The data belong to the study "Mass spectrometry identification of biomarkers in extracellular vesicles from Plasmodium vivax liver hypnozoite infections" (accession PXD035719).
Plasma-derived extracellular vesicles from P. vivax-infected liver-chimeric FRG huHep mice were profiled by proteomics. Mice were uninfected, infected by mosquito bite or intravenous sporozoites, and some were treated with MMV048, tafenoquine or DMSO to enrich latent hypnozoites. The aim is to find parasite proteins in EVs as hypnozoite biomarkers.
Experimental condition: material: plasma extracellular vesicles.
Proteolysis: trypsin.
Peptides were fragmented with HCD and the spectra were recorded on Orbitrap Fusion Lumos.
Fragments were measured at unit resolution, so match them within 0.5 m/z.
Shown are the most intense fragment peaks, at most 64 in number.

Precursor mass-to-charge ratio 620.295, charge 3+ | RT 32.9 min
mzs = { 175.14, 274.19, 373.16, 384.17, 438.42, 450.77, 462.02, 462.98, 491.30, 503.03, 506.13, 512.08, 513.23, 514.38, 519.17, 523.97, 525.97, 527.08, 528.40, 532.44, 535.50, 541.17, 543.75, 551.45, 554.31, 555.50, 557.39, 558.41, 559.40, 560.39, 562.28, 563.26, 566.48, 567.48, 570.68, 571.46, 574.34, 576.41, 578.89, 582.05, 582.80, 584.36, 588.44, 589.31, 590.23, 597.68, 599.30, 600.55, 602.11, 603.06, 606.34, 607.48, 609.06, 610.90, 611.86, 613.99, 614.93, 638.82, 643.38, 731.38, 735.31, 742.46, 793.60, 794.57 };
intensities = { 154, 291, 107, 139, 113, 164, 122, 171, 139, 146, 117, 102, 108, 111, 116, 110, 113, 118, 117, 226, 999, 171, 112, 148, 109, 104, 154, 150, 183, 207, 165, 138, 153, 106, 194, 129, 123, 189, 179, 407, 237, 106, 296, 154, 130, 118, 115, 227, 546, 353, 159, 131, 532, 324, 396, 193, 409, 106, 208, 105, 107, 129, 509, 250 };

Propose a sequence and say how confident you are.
{"DRLEEVREHM[Dioxidation]EEVR": "strong, 90%"}

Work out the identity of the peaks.
- 175.14: y1
- 274.19: y2
- 514.38: b4 or b8(2+)
- 532.44: y4
- 559.40: y8(2+)
- 582.05: y13(3+)
- 609.06: y9(2+)
- 643.38: b5
- 742.46: b6
- 793.60: b12(2+)

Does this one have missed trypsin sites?
2 (after R2 and R7).

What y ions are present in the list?
y1, y2, y4, y8, y9 and y13.

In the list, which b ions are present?
b5, b6 and b12.

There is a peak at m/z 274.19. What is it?
m/z 274.19 = y2; the last 2 residues (VR), charge 1+.